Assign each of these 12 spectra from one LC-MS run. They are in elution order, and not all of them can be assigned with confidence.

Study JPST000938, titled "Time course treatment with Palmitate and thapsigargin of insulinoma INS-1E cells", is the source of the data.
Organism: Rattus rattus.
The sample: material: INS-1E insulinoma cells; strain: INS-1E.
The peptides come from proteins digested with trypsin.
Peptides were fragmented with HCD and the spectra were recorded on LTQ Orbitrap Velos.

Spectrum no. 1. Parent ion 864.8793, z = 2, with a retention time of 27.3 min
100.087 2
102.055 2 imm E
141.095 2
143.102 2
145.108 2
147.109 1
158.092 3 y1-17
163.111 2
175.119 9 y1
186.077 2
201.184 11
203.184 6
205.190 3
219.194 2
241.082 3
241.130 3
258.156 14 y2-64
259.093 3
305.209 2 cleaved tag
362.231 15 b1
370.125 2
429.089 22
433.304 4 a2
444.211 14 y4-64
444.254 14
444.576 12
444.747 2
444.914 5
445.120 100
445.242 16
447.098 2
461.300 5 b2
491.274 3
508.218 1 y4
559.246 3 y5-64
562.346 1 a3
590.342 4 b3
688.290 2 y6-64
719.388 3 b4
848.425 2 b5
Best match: [+304.2054]-GVEEEEEDGEM[+15.9949]R
Estimated confidence: 99%
Formula: C61[13C]7H109N18[15N]O31S

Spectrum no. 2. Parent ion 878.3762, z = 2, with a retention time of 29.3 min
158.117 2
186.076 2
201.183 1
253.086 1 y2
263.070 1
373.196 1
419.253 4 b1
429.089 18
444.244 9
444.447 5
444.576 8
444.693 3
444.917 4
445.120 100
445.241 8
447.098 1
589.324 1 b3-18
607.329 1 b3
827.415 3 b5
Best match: [+304.2054]-NSTYGVNSNDM[+15.9949]M[+15.9949]S
Estimated confidence: 90%
Formula: C62[13C]7H110N19[15N]O29S2

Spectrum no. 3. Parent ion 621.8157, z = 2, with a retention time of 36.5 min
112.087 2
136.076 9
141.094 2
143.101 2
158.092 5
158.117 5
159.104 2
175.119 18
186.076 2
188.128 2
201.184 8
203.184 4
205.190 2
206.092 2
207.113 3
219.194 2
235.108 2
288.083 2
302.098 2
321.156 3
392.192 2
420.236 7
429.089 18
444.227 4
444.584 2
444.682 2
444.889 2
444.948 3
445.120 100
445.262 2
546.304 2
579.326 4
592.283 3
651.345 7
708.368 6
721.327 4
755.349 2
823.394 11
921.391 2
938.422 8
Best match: no reliable match

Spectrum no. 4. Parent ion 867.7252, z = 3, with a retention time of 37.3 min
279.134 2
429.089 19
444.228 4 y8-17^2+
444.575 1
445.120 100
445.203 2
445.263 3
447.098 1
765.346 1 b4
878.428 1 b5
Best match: [+304.2054]-ADC[+57.0215]NISSEENTDGNTTVQGER
Estimated confidence: 60%

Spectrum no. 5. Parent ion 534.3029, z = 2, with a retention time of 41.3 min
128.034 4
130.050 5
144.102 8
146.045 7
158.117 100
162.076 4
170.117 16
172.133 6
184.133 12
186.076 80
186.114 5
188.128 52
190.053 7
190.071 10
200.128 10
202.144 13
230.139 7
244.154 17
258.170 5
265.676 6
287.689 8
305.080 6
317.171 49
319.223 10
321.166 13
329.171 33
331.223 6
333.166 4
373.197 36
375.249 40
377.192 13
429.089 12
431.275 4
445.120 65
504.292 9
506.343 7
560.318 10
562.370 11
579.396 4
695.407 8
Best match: none found

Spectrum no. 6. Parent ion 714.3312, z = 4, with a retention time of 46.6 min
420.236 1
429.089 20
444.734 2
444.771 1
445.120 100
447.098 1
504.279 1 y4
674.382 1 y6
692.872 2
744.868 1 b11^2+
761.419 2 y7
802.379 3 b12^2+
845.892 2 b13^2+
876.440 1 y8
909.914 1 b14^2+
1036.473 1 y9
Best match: [+42.0106]-SDARK[+304.2054]GPDEADDSQC[+57.0215]DSGIESLR
Estimated confidence: 90%
Formula: C106[13C]7H184N35[15N]O48S

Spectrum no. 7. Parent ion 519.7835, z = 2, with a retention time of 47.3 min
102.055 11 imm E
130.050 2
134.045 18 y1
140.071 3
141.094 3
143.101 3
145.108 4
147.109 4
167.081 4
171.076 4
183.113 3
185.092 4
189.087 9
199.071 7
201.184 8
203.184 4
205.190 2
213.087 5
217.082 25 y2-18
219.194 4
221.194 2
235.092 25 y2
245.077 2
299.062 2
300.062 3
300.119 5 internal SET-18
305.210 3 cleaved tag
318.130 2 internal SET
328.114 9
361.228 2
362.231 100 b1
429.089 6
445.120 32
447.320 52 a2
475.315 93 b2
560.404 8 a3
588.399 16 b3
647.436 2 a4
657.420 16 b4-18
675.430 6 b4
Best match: [+304.2054]-GLISETD
Estimated confidence: 90%
Formula: C37[13C]7H75N10[15N]O17

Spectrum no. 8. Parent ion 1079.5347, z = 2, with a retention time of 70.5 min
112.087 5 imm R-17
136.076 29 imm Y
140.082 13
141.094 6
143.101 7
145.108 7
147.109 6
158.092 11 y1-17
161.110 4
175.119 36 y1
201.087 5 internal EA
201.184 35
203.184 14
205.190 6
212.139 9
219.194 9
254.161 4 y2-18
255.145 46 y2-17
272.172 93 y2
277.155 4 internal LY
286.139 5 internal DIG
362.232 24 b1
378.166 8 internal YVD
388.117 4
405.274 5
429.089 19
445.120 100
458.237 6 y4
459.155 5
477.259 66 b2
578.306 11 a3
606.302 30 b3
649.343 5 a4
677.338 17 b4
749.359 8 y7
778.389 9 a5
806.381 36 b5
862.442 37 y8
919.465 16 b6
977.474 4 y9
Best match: [+304.2054]-GDEAELYVDIGAYGEPR
Estimated confidence: 99%
Formula: C88[13C]7H144N23[15N]O33

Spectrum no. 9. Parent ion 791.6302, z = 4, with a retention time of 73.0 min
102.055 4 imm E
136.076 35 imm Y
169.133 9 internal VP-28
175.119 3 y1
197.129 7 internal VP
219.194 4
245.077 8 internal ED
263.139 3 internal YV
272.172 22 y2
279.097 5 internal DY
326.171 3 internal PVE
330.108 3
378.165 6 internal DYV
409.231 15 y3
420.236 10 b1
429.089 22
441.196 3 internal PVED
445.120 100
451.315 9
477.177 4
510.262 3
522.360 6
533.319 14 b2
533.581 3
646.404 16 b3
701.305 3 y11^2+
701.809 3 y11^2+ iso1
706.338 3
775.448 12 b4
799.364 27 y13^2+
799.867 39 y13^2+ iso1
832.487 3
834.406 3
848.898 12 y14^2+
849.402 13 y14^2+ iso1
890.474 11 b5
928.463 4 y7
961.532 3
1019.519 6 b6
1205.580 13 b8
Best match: [+304.2054]-DLLEDEADYVVPVEDNDENYIHPR
Estimated confidence: 99%
Formula: C131[13C]7H207N34[15N]O50

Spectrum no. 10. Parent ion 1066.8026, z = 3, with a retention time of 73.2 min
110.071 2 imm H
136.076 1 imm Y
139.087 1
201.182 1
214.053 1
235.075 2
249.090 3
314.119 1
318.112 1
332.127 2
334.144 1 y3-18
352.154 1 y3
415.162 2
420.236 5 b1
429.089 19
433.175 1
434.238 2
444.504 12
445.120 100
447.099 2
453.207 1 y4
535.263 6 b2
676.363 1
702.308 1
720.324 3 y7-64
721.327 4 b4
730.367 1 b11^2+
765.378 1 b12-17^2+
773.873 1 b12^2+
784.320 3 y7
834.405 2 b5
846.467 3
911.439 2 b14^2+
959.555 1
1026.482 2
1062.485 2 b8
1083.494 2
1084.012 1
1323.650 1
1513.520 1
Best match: [+304.2054]-DDGELGGNFLHSFQNDNYSPSM[+15.9949]TM[+15.9949]SV
Estimated confidence: 90%
Formula: C128[13C]7H200N35[15N]O50S2

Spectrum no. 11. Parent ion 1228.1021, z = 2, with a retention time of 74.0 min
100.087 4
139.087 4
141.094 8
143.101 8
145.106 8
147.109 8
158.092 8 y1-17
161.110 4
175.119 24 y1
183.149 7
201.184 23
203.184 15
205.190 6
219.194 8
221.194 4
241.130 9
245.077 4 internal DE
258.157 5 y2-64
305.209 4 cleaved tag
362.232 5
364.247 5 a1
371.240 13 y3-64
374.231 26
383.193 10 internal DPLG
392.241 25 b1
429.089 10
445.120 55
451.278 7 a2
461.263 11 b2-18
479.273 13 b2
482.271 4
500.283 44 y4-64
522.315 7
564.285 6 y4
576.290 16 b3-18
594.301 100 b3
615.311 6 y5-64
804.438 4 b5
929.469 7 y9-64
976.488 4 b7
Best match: [+304.2054]-SSDPLGDTASNLGSAVDELM[+15.9949]R
Estimated confidence: 90%
Formula: C93[13C]7H167N28[15N]O40S

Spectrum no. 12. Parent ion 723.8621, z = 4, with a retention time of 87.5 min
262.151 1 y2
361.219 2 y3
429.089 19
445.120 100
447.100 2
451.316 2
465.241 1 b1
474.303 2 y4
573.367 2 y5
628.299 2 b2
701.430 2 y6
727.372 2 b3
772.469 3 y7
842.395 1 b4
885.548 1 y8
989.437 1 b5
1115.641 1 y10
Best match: [+304.2054]-C[+57.0215]YVDM[+15.9949]STVDADTVTELAQVIVSR
Estimated confidence: 99%
Formula: C115[13C]7H202N31[15N]O44S2